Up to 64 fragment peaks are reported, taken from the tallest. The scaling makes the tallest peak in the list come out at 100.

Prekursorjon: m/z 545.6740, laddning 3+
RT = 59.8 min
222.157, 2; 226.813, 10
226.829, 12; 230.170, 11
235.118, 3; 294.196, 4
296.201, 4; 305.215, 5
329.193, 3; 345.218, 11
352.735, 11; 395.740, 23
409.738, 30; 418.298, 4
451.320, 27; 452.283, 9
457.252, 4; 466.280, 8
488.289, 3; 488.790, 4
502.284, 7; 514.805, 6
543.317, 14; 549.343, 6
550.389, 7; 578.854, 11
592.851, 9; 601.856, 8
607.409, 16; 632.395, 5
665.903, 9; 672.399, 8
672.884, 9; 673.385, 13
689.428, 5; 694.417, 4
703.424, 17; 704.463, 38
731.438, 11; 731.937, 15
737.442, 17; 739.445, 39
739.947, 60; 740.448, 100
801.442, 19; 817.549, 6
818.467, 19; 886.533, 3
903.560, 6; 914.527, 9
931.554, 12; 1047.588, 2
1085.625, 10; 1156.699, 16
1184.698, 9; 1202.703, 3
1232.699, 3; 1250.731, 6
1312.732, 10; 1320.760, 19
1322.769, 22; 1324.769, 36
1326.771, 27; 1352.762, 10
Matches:
* [TMTpro]-LRDELPGVK[TMTpro] - 99%
Chemical formula: C61[13C]14H129N15[15N]4O20
Monoisotopic mass: 1634.0012 Da
Precursor error: -0.7 ppm
Bonds covered: 7 of 8
Precursor neutral mass: 1634.000 Da
Order taken from the database: R2-D3
Peak assignments: 451.320 y1; 550.389 y2; 607.409 y3; 704.463 y4; 352.735 y4^2+; 817.549 y5; 418.298 b1; 689.428 b3; 345.218 b3^2+; 818.467 b4; 409.738 b4^2+; 931.554 b5; 466.280 b5^2+; 514.805 b6^2+; 1085.625 b7; 543.317 b7^2+; 1184.698 b8; 592.851 b8^2+; 672.399 b3-17; 801.442 b4-17; 914.527 b5-17; 903.560 a5; 1156.699 a8; 305.215 cleaved tag

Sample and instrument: Digested with trypsin. Data acquired on Orbitrap Fusion Lumos.